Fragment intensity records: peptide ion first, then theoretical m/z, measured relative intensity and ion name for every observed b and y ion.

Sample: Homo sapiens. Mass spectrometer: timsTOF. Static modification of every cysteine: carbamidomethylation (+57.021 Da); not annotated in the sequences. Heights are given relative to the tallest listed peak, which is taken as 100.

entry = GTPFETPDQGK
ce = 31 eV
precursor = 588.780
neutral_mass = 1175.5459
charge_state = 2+
ion at 332.193, 51 [y3]
ion at 447.220, 40 [y4]
ion at 532.240, 15 [b5]
ion at 544.273, 43 [y5]
ion at 633.288, 26 [b6]
ion at 645.320, 21 [y6]
ion at 730.341, 27 [b7]
ion at 774.363, 100 [y7]
ion at 921.431, 37 [y8]
ion at 1018.484, 46 [y9]

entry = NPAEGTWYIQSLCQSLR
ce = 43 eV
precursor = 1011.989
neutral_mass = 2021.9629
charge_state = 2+
ion at 212.103, 20 [b2]
ion at 283.140, 37 [b3]
ion at 375.235, 47 [y3]
ion at 412.183, 100 [b4]
ion at 469.204, 48 [b5]
ion at 503.294, 23 [y4]
ion at 570.252, 72 [b6]
ion at 663.324, 21 [y5]
ion at 756.331, 62 [b7]
ion at 776.408, 21 [y6]
ion at 863.440, 58 [y7]
ion at 919.394, 24 [b8]
ion at 991.499, 90 [y8]
ion at 1032.479, 17 [b9]
ion at 1104.583, 40 [y9]
ion at 1160.537, 60 [b10]
ion at 1247.569, 56 [b11]
ion at 1267.646, 13 [y10]
ion at 1360.653, 15 [b12]
ion at 1453.726, 21 [y11]
ion at 1611.795, 28 [y13]

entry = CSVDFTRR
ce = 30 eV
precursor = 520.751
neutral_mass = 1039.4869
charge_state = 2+
ion at 331.220, 28 [y2]
ion at 347.138, 53 [b3]
ion at 432.268, 56 [y3]
ion at 462.165, 26 [b4]
ion at 579.336, 23 [y4]
ion at 694.363, 29 [y5]
ion at 793.432, 28 [y6]
ion at 866.383, 100 [b7]
ion at 880.464, 65 [y7]

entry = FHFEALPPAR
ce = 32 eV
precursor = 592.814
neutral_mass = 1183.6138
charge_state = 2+
ion at 285.135, 96 [b2]
ion at 343.209, 26 [y3]
ion at 432.203, 44 [b3]
ion at 440.262, 100 [y4]
ion at 553.346, 34 [y5]
ion at 561.246, 22 [b4]
ion at 624.383, 54 [y6]
ion at 632.283, 33 [b5]
ion at 745.367, 27 [b6]
ion at 753.425, 38 [y7]
ion at 900.494, 100 [y8]
ion at 1037.553, 18 [y9]

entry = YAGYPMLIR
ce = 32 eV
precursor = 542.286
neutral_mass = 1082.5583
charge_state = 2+
ion at 235.108, 13 [b2]
ion at 288.203, 13 [y2]
ion at 292.129, 19 [b3]
ion at 401.287, 5 [y3]
ion at 532.328, 8 [y4]
ion at 552.245, 17 [b5]
ion at 629.380, 100 [y5]
ion at 792.444, 9 [y6]
ion at 849.465, 45 [y7]
ion at 920.502, 15 [y8]